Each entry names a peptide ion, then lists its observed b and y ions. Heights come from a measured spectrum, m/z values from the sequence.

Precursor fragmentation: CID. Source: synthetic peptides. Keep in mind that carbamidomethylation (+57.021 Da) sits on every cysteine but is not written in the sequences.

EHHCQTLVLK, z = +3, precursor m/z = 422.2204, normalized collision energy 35
130.602 242 [y2(2+)], 134.058 124 [b2(2+)], 147.113 3296 [y1], 260.197 2266 [y2], 267.109 563 [b2], 282.603 2147 [b4(2+)], 287.202 1024 [y5(2+)], 346.632 1339 [b5(2+)]
351.231 1451 [y6(2+)], 359.265 4644 [y3], 397.156 2316 [b6(2+)], 404.168 10000 [b3], 431.247 2991 [y7(2+)], 472.349 3704 [y4], 503.232 3325 [b8(2+)], 559.774 4429 [b9(2+)]
564.198 1533 [b4], 568.306 3208 [y9(2+)], 573.397 3870 [y5], 692.257 343 [b5], 701.456 220 [y6], 861.486 184 [y7], 1005.457 77 [b8]

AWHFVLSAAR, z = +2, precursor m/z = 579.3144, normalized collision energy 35
175.119 65 [y1], 246.156 64 [y2], 258.124 193 [b2], 259.158 10 [y5(2+)], 317.193 256 [y3], 321.163 11 [b5(2+)], 382.227 11 [y7(2+)], 395.183 1869 [b3]
404.225 1073 [y4], 421.221 7 [b7(2+)], 450.756 10000 [y8(2+)], 456.740 5 [b8(2+)], 517.309 1462 [y5], 542.251 976 [b4], 543.796 562 [y9(2+)], 616.378 2471 [y6]
641.319 939 [b5], 754.404 847 [b6], 763.446 4507 [y7], 841.436 224 [b7], 900.505 1094 [y8], 912.473 53 [b8], 983.510 177 [b9], 1086.584 8 [y9]

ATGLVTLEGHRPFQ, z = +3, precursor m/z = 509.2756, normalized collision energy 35
147.076 8 [y1], 173.092 434 [b2], 230.114 44 [b3], 274.153 1 [y4(2+)], 294.145 4 [y2], 342.682 49 [y5(2+)], 343.198 281 [b4], 371.193 137 [y6(2+)]
391.198 74 [y3], 435.714 176 [y7(2+)], 442.266 193 [b5], 492.257 410 [y8(2+)], 542.780 911 [y9(2+)], 543.314 1000 [b6], 547.299 44 [y4], 568.315 23 [b11(2+)]
592.315 1527 [y10(2+)], 616.841 13 [b12(2+)], 656.398 174 [b7], 677.367 10000 [y12(2+)], 684.358 73 [y5], 727.891 576 [y13(2+)], 741.379 62 [y6], 785.440 8 [b8]
842.462 1 [b9], 870.422 72 [y7], 979.521 1 [b10], 983.506 3 [y8], 1084.553 3 [y9]

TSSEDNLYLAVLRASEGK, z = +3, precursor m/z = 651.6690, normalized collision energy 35
189.087 133 [b2], 204.134 57 [y2], 246.127 12 [y5(2+)], 276.119 19 [b3], 324.177 20 [y6(2+)], 333.177 16 [y3], 380.719 43 [y7(2+)], 405.162 73 [b4]
420.209 17 [y4], 430.253 123 [y8(2+)], 465.772 157 [y9(2+)], 491.246 31 [y5], 520.189 101 [b5], 522.314 267 [y10(2+)], 603.846 853 [y11(2+)], 634.231 222 [b6]
647.347 3 [y6], 660.388 119 [y12(2+)], 717.409 464 [y13(2+)], 731.880 36 [b13(2+)], 747.316 45 [b7], 760.431 44 [y7], 767.399 58 [b14(2+)], 774.923 1600 [y14(2+)]
810.915 15 [b15(2+)], 839.444 1346 [y15(2+)], 859.500 38 [y8], 875.436 130 [b16(2+)], 882.960 10000 [y16(2+)], 903.947 28 [b17(2+)], 910.379 25 [b8], 926.476 776 [y17(2+)]
930.537 34 [y9], 1023.463 5 [b9], 1043.621 16 [y10], 1094.500 14 [b10], 1193.568 5 [b11], 1206.684 9 [y11], 1306.652 2 [b12], 1319.768 1 [y12]
1433.811 1 [y13], 1533.791 1 [b14], 1620.823 1 [b15]

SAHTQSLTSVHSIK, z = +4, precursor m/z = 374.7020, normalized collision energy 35
147.113 754 [y1], 148.571 76 [b3(2+)], 159.076 488 [b2], 162.101 12 [y4(3+)], 174.118 87 [y3(2+)], 195.124 60 [y5(3+)], 199.095 282 [b4(2+)], 224.134 196 [y6(3+)]
242.648 623 [y4(2+)], 257.817 567 [y7(3+)], 260.197 392 [y2], 263.124 1057 [b5(2+)], 292.182 656 [y5(2+)], 295.512 550 [y8(3+)], 296.135 605 [b3], 306.640 774 [b6(2+)]
324.522 384 [y9(3+)], 335.698 2002 [y6(2+)], 347.229 1315 [y3], 363.182 1738 [b7(2+)], 386.222 10000 [y7(2+)], 397.183 387 [b4], 442.764 4214 [y8(2+)], 446.577 1998 [y12(3+)]
450.565 497 [b13(3+)], 457.222 362 [b9(2+)], 470.256 2361 [y13(3+)], 484.288 1103 [y4], 486.280 6128 [y9(2+)], 525.242 714 [b5], 550.309 84 [y10(2+)], 575.286 219 [b11(2+)]
583.356 737 [y5], 600.833 98 [y11(2+)], 612.274 1010 [b6], 618.802 100 [b12(2+)], 670.388 504 [y6], 675.344 17 [b13(2+)], 725.358 56 [b7], 771.436 397 [y7]
826.405 7 [b8], 913.437 3 [b9]

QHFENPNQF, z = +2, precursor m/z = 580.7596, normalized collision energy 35
166.086 150 [y1], 266.125 198 [b2], 294.145 679 [y2], 377.169 133 [b6(2+)], 408.188 211 [y3], 413.193 152 [b3], 434.191 1119 [b7(2+)], 498.220 10000 [b8(2+)]
505.241 3958 [y4], 516.730 160 [y8(2+)], 542.236 1146 [b4], 619.283 1128 [y5], 656.279 4136 [b5], 748.326 46 [y6], 753.331 213 [b6], 867.374 1029 [b7]
895.394 153 [y7], 995.433 962 [b8], 1032.453 12 [y8]

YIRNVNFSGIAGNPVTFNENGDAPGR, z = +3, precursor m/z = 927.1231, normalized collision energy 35
274.153 54 [b4(2+)], 277.155 13 [b2], 286.643 33 [y6(2+)], 329.193 3977 [y3], 400.230 2915 [y4], 408.186 110 [y8(2+)], 433.256 426 [b3], 454.243 214 [b7(2+)]
465.207 229 [y9(2+)], 515.257 521 [y5], 526.270 428 [b9(2+)], 547.299 202 [b4], 572.279 1571 [y6], 582.812 766 [b10(2+)], 589.265 852 [y11(2+)], 618.330 1181 [b11(2+)]
638.799 548 [y12(2+)], 646.367 1044 [b5], 646.841 1044 [b12(2+)], 686.322 3225 [y7], 687.326 5239 [y13(2+)], 703.862 3354 [b13(2+)], 744.347 1835 [y14(2+)], 752.389 1181 [b14(2+)]
760.410 1583 [b6], 772.858 1080 [y15(2+)], 801.923 4233 [b15(2+)], 808.377 1902 [y16(2+)], 815.364 2563 [y8], 852.447 3787 [b16(2+)], 864.919 810 [y17(2+)], 893.429 1477 [y18(2+)]
907.478 2520 [b7], 929.407 251 [y9], 983.003 1169 [b18(2+)], 994.510 1742 [b8], 1010.480 793 [y20(2+)], 1047.524 1931 [b19(2+)], 1051.532 1254 [b9], 1067.501 879 [y21(2+)]
1076.476 4514 [y10], 1104.545 1653 [b20(2+)], 1133.056 1121 [b21(2+)], 1164.616 2690 [b10], 1177.523 7588 [y11], 1190.569 3950 [b22(2+)], 1226.088 10000 [b23(2+)], 1235.653 1975 [b11]
1252.107 393 [y24(2+)], 1274.614 600 [b24(2+)], 1276.592 1361 [y12], 1292.675 1241 [b12], 1308.649 131 [y25(2+)], 1373.644 5474 [y13], 1406.718 4429 [b13], 1487.687 436 [y14]
1503.770 46 [b14], 1544.709 825 [y15], 1602.839 665 [b15], 1615.746 606 [y16], 1703.886 91 [b16], 1728.830 10 [y17], 1785.851 48 [y18], 1850.955 189 [b17]

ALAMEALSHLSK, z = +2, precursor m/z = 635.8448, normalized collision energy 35
185.128 467 [b2], 234.145 1313 [y2], 256.166 1841 [b3], 347.229 1047 [y3], 378.224 49 [y7(2+)], 387.206 461 [b4], 442.745 303 [y8(2+)], 462.734 91 [b9(2+)]
484.288 2428 [y4], 508.266 2834 [y9(2+)], 516.249 891 [b5], 519.276 69 [b10(2+)], 543.784 10000 [y10(2+)], 571.320 6162 [y5], 587.286 1716 [b6], 600.326 1517 [y11(2+)]
684.404 3950 [y6], 700.370 1115 [b7], 755.441 5879 [y7], 787.402 544 [b8], 884.484 6523 [y8], 924.461 1024 [b9], 1015.524 3662 [y9], 1037.545 3147 [b10]
1086.561 3784 [y10], 1124.577 1820 [b11], 1199.645 43 [y11]

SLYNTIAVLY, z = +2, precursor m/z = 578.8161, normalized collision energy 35
182.081 4419 [y1], 201.123 469 [b2], 295.165 8878 [y2], 364.187 366 [b3], 394.234 1906 [y3], 465.271 10000 [y4], 478.230 1634 [b4], 579.277 66 [b5]
679.403 572 [y6], 692.361 7963 [b6], 763.398 1860 [b7], 793.445 341 [y7], 862.467 8763 [b8], 956.509 514 [y8], 975.551 8109 [b9], 1069.593 15 [y9]